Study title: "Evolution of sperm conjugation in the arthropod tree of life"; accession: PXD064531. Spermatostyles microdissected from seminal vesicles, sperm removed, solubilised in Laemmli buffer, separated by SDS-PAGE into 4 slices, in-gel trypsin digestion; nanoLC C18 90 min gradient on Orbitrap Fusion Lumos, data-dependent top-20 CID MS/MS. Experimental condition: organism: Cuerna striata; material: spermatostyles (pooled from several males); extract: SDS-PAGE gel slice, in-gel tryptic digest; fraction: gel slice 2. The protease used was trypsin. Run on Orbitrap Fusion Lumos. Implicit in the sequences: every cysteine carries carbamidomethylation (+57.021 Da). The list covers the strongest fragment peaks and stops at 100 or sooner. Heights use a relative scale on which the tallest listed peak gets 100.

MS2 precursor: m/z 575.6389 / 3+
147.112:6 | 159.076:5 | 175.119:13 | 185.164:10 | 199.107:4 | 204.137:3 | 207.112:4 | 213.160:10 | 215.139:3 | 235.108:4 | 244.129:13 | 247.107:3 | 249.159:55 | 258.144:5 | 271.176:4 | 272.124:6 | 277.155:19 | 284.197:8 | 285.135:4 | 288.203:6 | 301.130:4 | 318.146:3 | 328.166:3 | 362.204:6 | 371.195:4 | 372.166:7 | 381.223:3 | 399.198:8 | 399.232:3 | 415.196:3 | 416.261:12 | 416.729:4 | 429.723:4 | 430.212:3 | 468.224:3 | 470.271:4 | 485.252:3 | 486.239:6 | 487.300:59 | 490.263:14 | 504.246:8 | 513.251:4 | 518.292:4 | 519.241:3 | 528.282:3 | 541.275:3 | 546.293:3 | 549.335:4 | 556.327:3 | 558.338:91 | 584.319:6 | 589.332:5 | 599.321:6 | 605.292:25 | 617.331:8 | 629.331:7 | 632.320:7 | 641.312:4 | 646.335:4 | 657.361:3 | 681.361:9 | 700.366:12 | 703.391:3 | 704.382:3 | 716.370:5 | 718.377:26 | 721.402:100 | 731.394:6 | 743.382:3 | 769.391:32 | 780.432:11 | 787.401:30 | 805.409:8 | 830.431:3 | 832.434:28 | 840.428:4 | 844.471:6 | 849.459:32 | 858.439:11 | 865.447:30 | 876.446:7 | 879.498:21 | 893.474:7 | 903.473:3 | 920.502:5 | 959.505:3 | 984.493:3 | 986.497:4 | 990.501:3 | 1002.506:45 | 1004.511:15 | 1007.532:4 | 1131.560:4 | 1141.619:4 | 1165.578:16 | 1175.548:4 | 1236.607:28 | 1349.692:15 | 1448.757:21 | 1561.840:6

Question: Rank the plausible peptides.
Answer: APTFSLTSAQYAAQLR 99%

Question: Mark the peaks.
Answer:
y6+ 721.402
y5+ 558.338
y4+ 487.300
y7+ 849.459
b8-H2O+ 787.401
y7-NH3+ 832.434
b7+ 718.377
b10+ 1004.511
y1+ 175.119
b7-H2O+ 700.366
y3+ 416.261
b9-H2O+ 858.439
b8+ 805.409
b4-H2O+ 399.198
b5+ 504.246
b6+ 617.331
b9+ 876.446
b5-H2O+ 486.239
b6-H2O+ 599.321
y2+ 288.203
y8+ 920.502
a6+ 589.332
internal SA 159.076
internal FS 235.108
internal FS-CO 207.112
b10-H2O+ 986.497
y12-NH3++ 646.335
internal PT 199.107
y9+ 1007.532
y4-NH3+ 470.271
y2-NH3+ 271.176
y3-NH3+ 399.232
y8-NH3+ 903.473
internal LT 215.139
internal PTFSL 546.293
y9-NH3+ 990.501
y6-NH3+ 704.382

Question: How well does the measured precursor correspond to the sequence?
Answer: The deviation from the calculated m/z of 575.6371 is +3.2 ppm.

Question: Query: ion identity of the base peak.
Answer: m/z 721.402 is assigned as y6+, that is, the last 6 residues (YAAQLR), charge 1+.

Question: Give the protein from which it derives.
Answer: Fatty acid synthase pseudo-KR domain-containing protein (g.38076, A0A1B6EUU7, Cuerna arida), residues 445 to 460 (not unique: other genes encoding it, 1).

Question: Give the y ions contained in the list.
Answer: y1, y2, y3, y4, y5, y6, y7, y8 and y9.